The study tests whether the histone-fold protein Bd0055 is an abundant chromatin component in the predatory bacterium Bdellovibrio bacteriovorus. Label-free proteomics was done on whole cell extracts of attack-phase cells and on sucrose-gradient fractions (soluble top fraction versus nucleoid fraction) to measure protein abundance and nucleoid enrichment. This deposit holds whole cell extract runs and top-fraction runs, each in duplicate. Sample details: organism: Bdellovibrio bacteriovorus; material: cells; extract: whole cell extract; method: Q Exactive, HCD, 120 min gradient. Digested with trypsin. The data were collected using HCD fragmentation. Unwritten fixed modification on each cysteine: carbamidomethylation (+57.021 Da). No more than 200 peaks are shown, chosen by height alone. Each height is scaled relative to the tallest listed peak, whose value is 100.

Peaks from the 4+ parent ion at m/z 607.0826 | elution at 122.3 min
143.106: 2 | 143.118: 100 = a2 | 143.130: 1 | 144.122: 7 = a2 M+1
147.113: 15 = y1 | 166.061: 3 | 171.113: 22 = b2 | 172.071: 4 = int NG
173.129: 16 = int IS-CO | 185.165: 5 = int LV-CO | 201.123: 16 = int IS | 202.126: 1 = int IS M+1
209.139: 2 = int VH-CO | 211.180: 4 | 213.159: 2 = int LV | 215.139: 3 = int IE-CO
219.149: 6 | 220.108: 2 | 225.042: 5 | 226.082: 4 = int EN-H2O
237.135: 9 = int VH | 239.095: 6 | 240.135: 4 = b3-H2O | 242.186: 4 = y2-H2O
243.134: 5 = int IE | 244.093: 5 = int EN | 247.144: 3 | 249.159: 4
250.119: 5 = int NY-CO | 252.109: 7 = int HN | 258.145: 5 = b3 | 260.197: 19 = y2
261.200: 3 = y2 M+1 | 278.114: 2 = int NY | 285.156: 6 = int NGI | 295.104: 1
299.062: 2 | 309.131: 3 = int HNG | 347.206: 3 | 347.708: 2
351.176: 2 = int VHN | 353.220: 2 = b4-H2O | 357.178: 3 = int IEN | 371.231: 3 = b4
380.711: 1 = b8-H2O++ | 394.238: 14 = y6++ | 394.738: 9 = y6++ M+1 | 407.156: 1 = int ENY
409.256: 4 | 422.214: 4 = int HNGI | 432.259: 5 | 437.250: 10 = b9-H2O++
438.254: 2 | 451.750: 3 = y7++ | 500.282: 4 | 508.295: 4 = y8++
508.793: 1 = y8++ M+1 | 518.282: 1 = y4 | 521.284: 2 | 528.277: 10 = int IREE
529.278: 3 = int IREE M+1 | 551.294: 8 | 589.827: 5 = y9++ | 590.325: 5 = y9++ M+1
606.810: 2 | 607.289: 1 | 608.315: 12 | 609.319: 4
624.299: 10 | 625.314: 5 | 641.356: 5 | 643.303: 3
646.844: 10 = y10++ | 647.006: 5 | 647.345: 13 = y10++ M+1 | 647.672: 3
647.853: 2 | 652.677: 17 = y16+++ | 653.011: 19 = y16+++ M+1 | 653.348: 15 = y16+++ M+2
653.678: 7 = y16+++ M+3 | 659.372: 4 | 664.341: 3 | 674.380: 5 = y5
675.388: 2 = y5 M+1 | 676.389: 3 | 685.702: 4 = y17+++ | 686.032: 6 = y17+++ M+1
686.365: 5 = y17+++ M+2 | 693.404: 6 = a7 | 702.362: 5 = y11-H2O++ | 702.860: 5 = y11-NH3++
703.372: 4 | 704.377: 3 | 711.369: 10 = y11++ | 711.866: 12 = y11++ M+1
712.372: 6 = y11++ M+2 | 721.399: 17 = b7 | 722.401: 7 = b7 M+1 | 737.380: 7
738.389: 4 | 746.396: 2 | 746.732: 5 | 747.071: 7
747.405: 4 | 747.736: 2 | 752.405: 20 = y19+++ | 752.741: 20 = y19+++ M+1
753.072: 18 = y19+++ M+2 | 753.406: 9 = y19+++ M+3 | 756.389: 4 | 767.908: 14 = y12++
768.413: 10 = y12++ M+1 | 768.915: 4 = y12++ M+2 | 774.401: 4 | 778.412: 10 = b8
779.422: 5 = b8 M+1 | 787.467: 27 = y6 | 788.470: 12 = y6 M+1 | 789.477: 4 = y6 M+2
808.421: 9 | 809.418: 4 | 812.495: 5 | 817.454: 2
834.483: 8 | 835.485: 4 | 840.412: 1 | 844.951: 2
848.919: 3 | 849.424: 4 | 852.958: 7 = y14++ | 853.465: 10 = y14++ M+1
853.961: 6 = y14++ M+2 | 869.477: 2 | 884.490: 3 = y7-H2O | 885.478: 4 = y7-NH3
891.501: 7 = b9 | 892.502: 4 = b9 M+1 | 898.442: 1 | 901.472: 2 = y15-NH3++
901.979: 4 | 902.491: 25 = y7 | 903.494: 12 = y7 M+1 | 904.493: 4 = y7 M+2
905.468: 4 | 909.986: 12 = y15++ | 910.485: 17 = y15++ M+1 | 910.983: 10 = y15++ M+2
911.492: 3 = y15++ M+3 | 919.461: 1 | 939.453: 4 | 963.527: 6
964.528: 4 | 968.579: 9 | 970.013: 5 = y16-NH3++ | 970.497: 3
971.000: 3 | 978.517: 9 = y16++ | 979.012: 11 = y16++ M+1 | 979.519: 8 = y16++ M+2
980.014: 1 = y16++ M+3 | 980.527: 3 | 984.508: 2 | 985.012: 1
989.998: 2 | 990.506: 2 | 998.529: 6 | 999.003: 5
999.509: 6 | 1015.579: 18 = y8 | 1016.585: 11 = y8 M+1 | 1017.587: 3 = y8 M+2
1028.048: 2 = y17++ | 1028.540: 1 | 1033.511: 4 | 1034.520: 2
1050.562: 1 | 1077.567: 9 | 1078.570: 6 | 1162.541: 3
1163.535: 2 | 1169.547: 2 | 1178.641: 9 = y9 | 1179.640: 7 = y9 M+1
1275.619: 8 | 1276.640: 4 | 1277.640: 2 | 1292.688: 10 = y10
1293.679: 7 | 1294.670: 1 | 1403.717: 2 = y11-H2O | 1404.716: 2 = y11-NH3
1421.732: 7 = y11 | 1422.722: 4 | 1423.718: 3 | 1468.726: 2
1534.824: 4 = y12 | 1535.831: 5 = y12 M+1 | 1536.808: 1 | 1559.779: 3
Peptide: GISLVHNGIIENYLDIREELK [firm]
Modifications: none
Molecular formula: C108H177N29O34
Theoretical neutral mass: 2424.3013 Da
Mass error: +0.0 ppm
Explained intensity: 73%
Bonds covered: 18 of 20
Protein match: Glutamine--fructose-6-phosphate aminotransferase [isomerizing] (glmS, A0A1Z3N4T2)
Residues: 92-112
Order not fixed by the main ion series: G1-I2